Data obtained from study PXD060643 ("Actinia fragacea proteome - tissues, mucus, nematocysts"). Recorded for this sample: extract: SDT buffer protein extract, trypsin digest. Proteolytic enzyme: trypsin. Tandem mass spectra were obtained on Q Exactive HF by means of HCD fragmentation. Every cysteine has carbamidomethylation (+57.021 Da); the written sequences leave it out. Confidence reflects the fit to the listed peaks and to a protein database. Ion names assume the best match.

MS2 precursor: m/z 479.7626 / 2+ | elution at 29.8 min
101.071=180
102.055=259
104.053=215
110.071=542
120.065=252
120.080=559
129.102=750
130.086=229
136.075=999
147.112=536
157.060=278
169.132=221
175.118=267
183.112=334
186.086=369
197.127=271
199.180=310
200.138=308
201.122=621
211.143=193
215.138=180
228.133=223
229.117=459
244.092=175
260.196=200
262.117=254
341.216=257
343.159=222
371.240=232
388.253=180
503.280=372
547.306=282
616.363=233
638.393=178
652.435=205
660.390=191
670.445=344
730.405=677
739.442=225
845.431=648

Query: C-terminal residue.
Lysine, symbol K.

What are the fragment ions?
147.11 [y1 +K], 260.20 [y2 +L], 388.25 [y3 +Q], 503.28 [y4 +D], 616.36 [y5 +L], 730.41 [y6 +N], 845.43 [y7 +D], 229.12 [b2 +LD], 343.16 [b3 +N], 129.10 [y1-H2O], 130.09 [y1-NH3], 201.12 [a2], 101.07 [imm Q]

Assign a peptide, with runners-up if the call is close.
#1 LDNLDQLK	0.99

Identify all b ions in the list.
b2 and b3.

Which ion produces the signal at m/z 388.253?
The peak at m/z 388.253 comes from y3, that is, the last 3 residues (QLK), charge 1+.

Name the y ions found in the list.
y1, y2, y3, y4, y5, y6 and y7.